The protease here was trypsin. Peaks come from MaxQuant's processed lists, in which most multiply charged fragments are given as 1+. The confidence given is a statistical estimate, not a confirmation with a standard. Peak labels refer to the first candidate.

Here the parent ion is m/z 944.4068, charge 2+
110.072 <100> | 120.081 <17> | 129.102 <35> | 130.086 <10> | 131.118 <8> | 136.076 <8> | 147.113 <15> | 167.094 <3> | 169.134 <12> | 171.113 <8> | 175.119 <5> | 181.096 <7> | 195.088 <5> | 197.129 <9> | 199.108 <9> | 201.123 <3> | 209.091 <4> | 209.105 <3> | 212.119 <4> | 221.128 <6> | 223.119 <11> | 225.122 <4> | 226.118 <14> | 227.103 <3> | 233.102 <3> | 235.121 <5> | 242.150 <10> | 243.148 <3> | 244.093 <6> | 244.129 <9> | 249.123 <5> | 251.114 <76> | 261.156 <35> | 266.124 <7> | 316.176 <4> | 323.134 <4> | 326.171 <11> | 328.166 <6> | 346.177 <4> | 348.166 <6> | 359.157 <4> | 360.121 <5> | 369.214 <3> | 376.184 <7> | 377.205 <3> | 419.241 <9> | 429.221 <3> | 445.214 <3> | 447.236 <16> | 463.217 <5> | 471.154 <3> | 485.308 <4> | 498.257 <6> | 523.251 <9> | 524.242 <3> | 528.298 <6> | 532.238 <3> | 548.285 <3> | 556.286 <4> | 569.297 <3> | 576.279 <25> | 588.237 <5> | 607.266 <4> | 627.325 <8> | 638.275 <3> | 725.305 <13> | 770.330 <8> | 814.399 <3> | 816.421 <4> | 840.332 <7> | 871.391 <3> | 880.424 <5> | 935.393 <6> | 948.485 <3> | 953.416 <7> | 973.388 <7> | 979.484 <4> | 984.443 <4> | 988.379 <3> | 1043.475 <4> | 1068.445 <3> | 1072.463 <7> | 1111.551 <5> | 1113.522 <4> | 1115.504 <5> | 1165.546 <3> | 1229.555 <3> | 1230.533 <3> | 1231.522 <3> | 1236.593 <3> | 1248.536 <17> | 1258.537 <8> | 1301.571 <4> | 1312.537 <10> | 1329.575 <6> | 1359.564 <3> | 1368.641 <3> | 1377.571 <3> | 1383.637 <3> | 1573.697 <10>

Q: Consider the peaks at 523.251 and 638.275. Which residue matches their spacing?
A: The peaks are 115.024 apart, matching aspartate (D) with residue mass 115.027.

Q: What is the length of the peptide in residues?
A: A total of 16 residues.

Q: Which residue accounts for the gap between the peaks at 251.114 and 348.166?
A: The match is proline (P): gap 97.052, residue mass 97.053.

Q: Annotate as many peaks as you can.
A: 147.113 (y1 +K), 261.156 (y2 +N), 376.184 (y3 +D), 523.251 (y4 +F), 638.275 (y5 +D), 725.305 (y6 +S), 840.332 (y7 +D), 953.416 (y8 +I), 1068.445 (y9 +D), 1312.537 (y11 +PM[+15.9949]), 251.114 (b2 +[+42.0106]-AH), 348.166 (b3 +P), 447.236 (b4 +V), 576.279 (b5 +E), 935.393 (b8 +PM[+15.9949]D), 129.102 (y1-H2O), 130.086 (y1-NH3), 244.129 (y2-NH3), 359.157 (y3-NH3), 1248.536 (y11-CH4SO), 1573.697 (y14-CH4SO), 233.102 (b2-H2O), 429.221 (b4-H2O), 871.391 (b8-CH4SO), 1301.571 (b12-CH4SO), 223.119 (a2), 419.241 (a4), 548.285 (a5), 169.134 (internal-PV-CO), 197.129 (internal-PV), 199.108 (internal-EP-CO), 209.091 (internal-EP-H2O), 227.103 (internal-EP), 235.121 (internal-HP), 326.171 (internal-PVE), 360.121 (internal-PM[+15.9949]D), 588.237 (internal-PM[+15.9949]DID), 110.072 (H immonium), 120.081 (F immonium)

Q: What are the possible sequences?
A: [+42.0106]-AHPVEPM[+15.9949]DIDSDFDNK (0.99)

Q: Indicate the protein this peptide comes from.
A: SFRICE_010681 (SFRICE_010681, A0A2H1WST3, Spodoptera frugiperda), residues 2 to 17.

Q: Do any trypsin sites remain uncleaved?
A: No missed sites.

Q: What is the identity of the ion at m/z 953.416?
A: You are looking at y8 at m/z 953.416, which corresponds to the last 8 residues (IDSDFDNK), charge 1+.